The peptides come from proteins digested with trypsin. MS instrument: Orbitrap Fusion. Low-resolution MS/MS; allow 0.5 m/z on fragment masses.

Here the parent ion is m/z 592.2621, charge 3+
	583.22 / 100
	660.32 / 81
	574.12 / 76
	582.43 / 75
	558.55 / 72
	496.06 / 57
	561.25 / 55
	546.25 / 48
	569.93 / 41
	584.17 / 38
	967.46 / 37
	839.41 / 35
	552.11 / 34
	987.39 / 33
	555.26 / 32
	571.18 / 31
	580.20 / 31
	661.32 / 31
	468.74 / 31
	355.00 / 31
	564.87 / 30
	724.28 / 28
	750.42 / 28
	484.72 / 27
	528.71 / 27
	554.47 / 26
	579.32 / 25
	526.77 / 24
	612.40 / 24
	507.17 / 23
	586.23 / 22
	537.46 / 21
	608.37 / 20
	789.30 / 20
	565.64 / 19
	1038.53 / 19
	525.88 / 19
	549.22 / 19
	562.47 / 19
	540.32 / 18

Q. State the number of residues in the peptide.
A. 15 residues.

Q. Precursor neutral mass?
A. By the relation M = (m/z − 1.00728) × 3, M is 1773.764 Da.

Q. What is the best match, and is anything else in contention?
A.
1) VHNPIVEM(+15.99)DGDEM(+15.99)TR (0.99)

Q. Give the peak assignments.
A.
468.74	b8 2+
484.72	y8-H2O 2+
549.22	y9-H2O 2+
552.11	y4
558.55	y9 2+
561.25	b5
586.23	precursor-H2O 3+
612.40	b11 2+
660.32	b6
661.32	b6 isotope
724.28	y6
750.42	b13 2+
789.30	b7
839.41	y7